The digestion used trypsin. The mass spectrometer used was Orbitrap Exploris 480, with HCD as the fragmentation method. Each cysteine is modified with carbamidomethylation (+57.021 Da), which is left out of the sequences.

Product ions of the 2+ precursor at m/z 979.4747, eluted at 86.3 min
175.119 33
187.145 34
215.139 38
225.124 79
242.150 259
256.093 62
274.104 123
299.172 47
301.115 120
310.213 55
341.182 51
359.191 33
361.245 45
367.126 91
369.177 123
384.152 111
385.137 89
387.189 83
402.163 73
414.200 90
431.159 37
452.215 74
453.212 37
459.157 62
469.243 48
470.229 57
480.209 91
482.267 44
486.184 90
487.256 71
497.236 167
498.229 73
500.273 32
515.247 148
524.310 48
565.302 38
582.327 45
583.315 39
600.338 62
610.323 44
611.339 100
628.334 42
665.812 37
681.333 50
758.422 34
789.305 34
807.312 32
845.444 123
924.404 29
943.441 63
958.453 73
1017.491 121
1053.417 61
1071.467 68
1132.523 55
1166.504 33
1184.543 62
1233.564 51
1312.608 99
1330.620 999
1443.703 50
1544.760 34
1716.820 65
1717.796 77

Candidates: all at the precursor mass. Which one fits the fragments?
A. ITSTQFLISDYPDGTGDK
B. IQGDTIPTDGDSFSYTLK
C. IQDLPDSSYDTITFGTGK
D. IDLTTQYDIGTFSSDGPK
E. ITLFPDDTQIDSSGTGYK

Option B: IQGDTIPTDGDSFSYTLK. b and y ions that find a matching peak: 1 for A, 16 for B, 3 for C, 0 for D and 1 for E.

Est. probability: 99%
Fragment matches:
internal TI-CO: 187.145
internal TI: 215.139
b2-NH3: 225.124
b2: 242.150
internal GDT-H2O: 256.093
internal GDT: 274.104
b3: 299.172
internal QGD: 301.115
y3: 361.245
internal GDTI: 387.189
internal QGDT: 402.163
b4: 414.200
internal PTDGD: 486.184
a5: 487.256
b5-H2O: 497.236
b5: 515.247
y4: 524.310
a6: 600.338
b6-H2O: 610.323
y5: 611.339
b6: 628.334
y12^2+: 665.812
y7: 845.444
y8-NH3: 943.441
y9: 1017.491
y10: 1132.523
y11: 1233.564
y12-H2O: 1312.608
y12: 1330.620
y13: 1443.703
y14: 1544.760